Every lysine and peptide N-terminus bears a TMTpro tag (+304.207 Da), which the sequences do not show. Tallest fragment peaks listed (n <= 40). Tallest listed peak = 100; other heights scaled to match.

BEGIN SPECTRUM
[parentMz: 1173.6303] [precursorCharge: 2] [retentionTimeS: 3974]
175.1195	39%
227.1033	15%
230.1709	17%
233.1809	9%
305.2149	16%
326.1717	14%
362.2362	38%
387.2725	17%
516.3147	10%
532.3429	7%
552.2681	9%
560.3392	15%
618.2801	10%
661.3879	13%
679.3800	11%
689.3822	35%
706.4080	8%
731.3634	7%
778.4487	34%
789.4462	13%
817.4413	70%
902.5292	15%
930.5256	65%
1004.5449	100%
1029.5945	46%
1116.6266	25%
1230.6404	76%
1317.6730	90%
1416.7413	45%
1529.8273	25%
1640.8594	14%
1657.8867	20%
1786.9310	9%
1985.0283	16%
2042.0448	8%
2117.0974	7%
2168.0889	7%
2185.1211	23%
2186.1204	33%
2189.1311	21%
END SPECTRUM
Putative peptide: GPTEQLVSPEPEVYEIVR
Probability correct: 0.99
Alternatives: -
Chemical formula: C99[13C]7H169N23[15N]2O34 | Theoretical neutral mass: 2345.2439 Da | Precursor mass error: +0.9 ppm | Explained intensity: 87% | Bonds covered: 13 of 17 | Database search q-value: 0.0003 | Protein match: Protein phosphatase 1B (Ppm1b, P36993) | Organism: Mus musculus | Measured neutral mass: 2345.246 Da | Order taken from the database: P2-T3, P9-E10, P11-E12, I16-V17
What each peak is: 175.1195 y1 | 227.1033 int PE | 305.2149 cleaved tag | 326.1717 int PEV | 362.2362 b1 | 387.2725 y3 | 516.3147 y4 | 532.3429 a3 | 552.2681 int PEPEV | 560.3392 b3 | 618.2801 int PEVYE | 661.3879 a4 | 679.3800 y5 | 689.3822 b4 | 731.3634 int PEVYEI | 778.4487 y6 | 789.4462 a5 | 817.4413 b5 | 902.5292 a6 | 930.5256 b6 | 1004.5449 y8 | 1029.5945 b7 | 1116.6266 b8 | 1230.6404 y10 | 1317.6730 y11 | 1416.7413 y12 | 1529.8273 y13 | 1640.8594 y14-17 | 1657.8867 y14 | 1786.9310 y15 | 1985.0283 y17

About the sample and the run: Biological source: Mus musculus. For digestion, trypsin was used. These are HCD spectra acquired on Orbitrap Exploris 480.